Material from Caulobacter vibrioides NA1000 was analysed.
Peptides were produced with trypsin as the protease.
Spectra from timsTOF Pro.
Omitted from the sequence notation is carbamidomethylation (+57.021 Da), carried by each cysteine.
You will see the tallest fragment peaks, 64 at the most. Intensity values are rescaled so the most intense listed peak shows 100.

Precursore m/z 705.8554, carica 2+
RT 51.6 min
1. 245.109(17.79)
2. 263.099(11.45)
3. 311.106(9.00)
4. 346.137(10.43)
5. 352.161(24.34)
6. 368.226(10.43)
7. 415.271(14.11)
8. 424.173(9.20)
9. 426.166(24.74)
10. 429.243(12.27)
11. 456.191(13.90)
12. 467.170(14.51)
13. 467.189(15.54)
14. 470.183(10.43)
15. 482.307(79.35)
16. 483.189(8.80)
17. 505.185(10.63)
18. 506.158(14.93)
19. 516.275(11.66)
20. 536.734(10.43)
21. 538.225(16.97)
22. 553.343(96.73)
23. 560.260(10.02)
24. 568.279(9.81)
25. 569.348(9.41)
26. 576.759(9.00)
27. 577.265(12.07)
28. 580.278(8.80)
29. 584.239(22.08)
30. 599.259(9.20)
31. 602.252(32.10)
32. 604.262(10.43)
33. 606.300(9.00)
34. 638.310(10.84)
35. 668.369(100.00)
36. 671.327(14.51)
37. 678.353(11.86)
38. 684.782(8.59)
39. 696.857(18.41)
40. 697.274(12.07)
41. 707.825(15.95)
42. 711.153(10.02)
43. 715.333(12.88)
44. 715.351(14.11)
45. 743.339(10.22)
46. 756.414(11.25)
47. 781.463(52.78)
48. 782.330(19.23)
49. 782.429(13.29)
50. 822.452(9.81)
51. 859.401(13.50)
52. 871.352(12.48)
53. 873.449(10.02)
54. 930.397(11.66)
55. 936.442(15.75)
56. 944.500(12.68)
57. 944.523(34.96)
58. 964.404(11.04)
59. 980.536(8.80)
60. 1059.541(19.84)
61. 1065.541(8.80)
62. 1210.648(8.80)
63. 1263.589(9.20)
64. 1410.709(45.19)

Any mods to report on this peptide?
No modifications to list.

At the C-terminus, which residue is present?
The residue is arginine (R).

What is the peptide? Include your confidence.
FGFDYLDAPPLR (confidence 99%)

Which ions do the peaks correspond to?
482.307 = y4, 553.343 = y5, 668.369 = y6, 781.463 = y7, 944.523 = y8, 1059.541 = y9, 352.161 = b3, 467.189 = b4, 743.339 = b6, 368.226 = y3-NH3, 696.857 = precursor-H2O²⁺, 426.166 = internal FDY

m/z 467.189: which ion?
m/z 467.189 is due to b4, that is, the first 4 residues (FGFD), charge 1+.

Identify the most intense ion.
The ion y6 accounts for m/z 668.369: the last 6 residues (DAPPLR), charge 1+.

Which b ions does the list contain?
b3, b4 and b6.

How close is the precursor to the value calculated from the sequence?
The expected m/z is 705.8563, making the error -1.2 ppm.